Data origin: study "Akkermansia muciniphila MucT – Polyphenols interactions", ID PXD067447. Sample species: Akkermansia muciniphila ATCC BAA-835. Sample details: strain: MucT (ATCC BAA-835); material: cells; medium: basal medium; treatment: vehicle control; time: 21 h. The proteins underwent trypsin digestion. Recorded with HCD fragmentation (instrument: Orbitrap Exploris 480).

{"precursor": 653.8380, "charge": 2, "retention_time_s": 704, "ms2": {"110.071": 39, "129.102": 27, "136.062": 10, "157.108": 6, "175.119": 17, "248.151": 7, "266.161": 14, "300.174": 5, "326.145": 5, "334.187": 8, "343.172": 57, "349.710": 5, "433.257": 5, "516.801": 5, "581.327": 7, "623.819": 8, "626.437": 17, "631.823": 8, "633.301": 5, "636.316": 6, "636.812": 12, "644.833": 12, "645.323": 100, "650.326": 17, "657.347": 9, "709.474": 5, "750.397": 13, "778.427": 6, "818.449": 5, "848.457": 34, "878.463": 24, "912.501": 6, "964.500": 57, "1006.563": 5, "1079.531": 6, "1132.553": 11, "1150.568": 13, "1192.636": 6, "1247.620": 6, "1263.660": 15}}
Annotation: y1-H2O at 157.108 | y1 at 175.119 | b3-NH3 at 326.145 | b3 at 343.172 | y5-NH3 at 633.301 | precursor-H2O 2+ at 644.833 | precursor-NH3 2+ at 645.323 | y5 at 650.326 | b5 at 657.347 | y6 at 778.427 | y7 at 964.500 | y8 at 1079.531 | b9 at 1132.553 | y9 at 1150.568
Best candidate: RADWKPTYNR, 99%
Explained intensity: 52%
Backbone bonds with an ion: 6 of 9
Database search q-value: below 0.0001
Order taken from the database: P6-N9